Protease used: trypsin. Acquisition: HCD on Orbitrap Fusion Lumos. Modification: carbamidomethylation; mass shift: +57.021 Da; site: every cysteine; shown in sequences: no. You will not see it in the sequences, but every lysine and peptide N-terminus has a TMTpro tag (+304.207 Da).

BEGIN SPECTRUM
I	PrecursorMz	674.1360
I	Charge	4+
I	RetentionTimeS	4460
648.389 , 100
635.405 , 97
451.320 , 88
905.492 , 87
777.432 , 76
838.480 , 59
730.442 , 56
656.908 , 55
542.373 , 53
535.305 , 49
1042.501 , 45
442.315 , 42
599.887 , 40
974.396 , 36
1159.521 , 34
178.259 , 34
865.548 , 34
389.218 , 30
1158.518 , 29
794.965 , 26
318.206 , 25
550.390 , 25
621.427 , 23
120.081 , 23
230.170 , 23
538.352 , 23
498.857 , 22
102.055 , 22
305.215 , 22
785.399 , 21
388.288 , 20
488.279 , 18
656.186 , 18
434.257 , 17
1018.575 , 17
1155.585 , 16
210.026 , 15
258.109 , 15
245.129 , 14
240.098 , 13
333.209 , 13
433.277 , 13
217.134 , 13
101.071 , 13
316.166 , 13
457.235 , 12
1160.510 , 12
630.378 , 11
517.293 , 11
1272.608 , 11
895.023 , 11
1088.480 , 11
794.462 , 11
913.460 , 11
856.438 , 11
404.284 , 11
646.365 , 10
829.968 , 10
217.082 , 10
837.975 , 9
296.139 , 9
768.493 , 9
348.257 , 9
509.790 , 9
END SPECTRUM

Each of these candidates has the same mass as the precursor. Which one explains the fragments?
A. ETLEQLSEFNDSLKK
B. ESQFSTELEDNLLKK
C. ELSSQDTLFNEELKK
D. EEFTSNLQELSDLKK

Chosen: A (ETLEQLSEFNDSLKK). In terms of matched b and y ions, the counts are 16 for A, 4 for B, 4 for C and 5 for D.

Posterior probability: 0.99
Assigned peaks:
m/z 101.071: immonium Q
m/z 102.055: immonium E
m/z 120.081: immonium F
m/z 217.082: int SE
m/z 240.098: int EQ-H2O
m/z 258.109: int EQ
m/z 305.215: whole tag
m/z 434.257: b1
m/z 442.315: y2²⁺
m/z 451.320: y1
m/z 498.857: y3²⁺
m/z 517.293: b2-H2O
m/z 535.305: b2
m/z 542.373: y4²⁺
m/z 599.887: y5²⁺
m/z 630.378: b3-H2O
m/z 648.389: b3
m/z 656.908: y6²⁺
m/z 730.442: y7²⁺
m/z 777.432: b4
m/z 794.965: y8²⁺
m/z 829.968: y9-NH3²⁺
m/z 838.480: y9²⁺
m/z 895.023: y10²⁺
m/z 905.492: b5
m/z 1018.575: b6